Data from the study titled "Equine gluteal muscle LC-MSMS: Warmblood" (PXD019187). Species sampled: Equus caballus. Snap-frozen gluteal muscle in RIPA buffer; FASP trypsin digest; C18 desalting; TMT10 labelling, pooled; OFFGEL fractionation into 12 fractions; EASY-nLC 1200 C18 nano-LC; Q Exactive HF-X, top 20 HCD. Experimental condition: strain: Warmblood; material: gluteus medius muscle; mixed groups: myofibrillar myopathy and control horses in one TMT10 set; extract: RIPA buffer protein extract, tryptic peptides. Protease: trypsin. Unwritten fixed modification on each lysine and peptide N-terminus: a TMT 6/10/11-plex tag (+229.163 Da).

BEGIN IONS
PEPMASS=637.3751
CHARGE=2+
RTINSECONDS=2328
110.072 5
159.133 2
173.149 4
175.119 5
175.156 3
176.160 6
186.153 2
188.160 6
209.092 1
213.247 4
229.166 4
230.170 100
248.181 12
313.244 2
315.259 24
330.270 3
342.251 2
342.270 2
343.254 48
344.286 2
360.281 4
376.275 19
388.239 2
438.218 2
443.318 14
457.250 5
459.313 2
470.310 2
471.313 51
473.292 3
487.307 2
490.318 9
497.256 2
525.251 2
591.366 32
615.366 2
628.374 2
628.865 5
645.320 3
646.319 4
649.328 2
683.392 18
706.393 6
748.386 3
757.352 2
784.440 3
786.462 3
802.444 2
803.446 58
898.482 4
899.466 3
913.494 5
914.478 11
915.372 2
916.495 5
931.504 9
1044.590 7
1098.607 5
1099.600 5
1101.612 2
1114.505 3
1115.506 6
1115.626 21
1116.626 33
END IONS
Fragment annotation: y1 +K (376.275) | y2 +N (490.318) | y3 +T (591.366) | y4 +D (706.393) | y5 +P (803.446) | y6 +Q (931.504) | b1 +L (343.254) | b2 +Q (471.313) | b4 +PD (683.392) | b5 +T (784.440) | b6 +N (898.482) | y2-NH3 (473.292) | y6-H2O (913.494) | y6-NH3 (914.478) | y6-H2O 2+ (457.250) | a1 (315.259) | a2 (443.318) | p-H2O 2+ (628.374) | p-NH3 2+ (628.865) | whole tag (230.170)
Proposed peptides:
1. LQPDTNK - 99%
Formula: C50[13C]8H98N12[15N]2O17
Calculated monoisotopic mass: 1272.7443 Da
Precursor mass error: -6.8 ppm
Bonds covered: 6 of 6
Protein match: Peroxynitrite isomerase THAP4 (THAP4, A0A9L0STD9)
Residues: 494-500
Taxon: Equus caballus
Order not fixed by the main ion series: none